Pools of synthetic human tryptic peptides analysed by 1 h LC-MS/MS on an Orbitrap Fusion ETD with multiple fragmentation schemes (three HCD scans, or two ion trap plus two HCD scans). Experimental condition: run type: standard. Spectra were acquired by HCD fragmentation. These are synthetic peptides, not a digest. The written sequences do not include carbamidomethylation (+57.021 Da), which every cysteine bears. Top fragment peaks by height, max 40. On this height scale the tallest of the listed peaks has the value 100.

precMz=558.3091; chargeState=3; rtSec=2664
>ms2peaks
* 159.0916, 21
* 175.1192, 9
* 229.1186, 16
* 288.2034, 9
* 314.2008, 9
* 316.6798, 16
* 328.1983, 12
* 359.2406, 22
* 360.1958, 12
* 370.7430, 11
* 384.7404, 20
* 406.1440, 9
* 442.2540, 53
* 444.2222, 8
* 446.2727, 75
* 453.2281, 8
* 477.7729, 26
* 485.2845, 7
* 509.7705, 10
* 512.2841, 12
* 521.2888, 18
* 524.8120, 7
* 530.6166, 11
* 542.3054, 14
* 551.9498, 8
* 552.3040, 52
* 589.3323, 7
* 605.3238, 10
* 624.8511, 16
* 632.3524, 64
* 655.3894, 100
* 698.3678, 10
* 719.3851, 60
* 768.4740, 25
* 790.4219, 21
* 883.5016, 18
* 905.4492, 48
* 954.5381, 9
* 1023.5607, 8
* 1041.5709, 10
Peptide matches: {"NRTLGLIDASWSAIR": "99%"}
Mods: none; Molecular formula: C73H121N23O22; Precursor error: -0.1 ppm; Share of listed intensity explained: 90%; Bonds covered: 11 of 14; Observed mass: 1671.905 Da; Order taken from the database: N1-L4
Fragment annotation: {"imm(W)": 159.09, "y1": 175.12, "int ID": 229.12, "y2": 288.20, "y5^2+": 316.68, "b6^2+": 328.20, "y3": 359.24, "y6^2+": 360.20, "b7^2+": 384.74, "b8^2+": 442.25, "y8-18^2+": 444.22, "y4": 446.27, "y8^2+": 453.23, "b9^2+": 477.77, "b4": 485.28, "y9^2+": 509.77, "b10-18^2+": 512.28, "b10^2+": 521.29, "b5": 542.31, "p-18^3+": 552.30, "b11-18^2+": 605.32, "y5": 632.35, "b6": 655.39, "y6": 719.39, "b7": 768.47, "y7": 790.42, "b8": 883.50, "y8": 905.45, "b9": 954.54, "b10-18": 1023.56, "b10": 1041.57}